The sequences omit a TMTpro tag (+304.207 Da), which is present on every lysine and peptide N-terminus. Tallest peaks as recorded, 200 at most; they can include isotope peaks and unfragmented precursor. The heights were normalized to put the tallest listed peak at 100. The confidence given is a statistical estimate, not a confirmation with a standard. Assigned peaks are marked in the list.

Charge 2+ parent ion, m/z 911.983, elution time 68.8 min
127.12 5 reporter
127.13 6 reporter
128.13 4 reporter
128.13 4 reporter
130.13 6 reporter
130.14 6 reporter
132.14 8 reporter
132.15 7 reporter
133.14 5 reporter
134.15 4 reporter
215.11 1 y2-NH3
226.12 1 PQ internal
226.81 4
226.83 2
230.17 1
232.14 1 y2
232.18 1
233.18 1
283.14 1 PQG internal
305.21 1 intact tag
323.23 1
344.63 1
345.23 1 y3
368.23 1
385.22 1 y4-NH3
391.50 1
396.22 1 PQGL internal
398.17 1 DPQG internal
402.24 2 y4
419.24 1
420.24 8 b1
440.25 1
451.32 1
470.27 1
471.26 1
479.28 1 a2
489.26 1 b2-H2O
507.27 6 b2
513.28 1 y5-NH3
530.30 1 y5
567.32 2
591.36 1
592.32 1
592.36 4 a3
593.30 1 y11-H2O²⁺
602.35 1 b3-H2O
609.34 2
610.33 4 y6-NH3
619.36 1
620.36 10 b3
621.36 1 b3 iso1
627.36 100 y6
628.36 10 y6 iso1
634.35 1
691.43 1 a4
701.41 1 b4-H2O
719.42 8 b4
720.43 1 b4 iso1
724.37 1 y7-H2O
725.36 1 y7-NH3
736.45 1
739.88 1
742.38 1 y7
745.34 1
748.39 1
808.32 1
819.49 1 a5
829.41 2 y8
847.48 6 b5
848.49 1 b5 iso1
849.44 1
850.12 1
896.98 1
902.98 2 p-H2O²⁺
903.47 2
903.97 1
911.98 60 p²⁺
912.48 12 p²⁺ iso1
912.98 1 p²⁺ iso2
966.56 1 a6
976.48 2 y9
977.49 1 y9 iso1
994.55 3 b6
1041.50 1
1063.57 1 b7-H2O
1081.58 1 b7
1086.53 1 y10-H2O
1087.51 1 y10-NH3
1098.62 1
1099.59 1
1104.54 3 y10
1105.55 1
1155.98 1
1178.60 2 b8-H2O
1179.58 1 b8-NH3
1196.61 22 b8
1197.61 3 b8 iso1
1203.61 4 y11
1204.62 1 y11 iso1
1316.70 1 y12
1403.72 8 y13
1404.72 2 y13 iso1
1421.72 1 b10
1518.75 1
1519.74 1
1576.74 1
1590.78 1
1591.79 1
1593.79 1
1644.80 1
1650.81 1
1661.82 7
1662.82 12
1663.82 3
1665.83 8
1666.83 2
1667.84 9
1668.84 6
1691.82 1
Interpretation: DSIVQFSDPQGLGR
Reliability: 0.99
Other contenders: nothing close
Modifications: only the fixed ones; Molecular formula: C73[13C]7H128N20[15N]2O26; Theoretical neutral mass: 1821.9546 Da; Share of listed intensity explained: 82%; Bonds covered: 12 of 13; Protein: Prepilin-type N-terminal cleavage/methylation domain-containing protein (Bd2724, Q6MJP6); Position in protein: 156-169; Organism: Bdellovibrio bacteriovorus; Stretches of unproven order: G13-R14

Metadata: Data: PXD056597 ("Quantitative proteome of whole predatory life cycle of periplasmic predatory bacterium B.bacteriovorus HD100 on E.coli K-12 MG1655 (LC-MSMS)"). The biological source of the sample is Bdellovibrio bacteriovorus HD100. Recorded for this sample: strain: HD100 and K-12 MG1655; material: cell pellet; genotype: wild type; medium: Ca/HEPES buffer. The protein sample was treated with trypsin for digestion. MS/MS acquired on Orbitrap Fusion Lumos.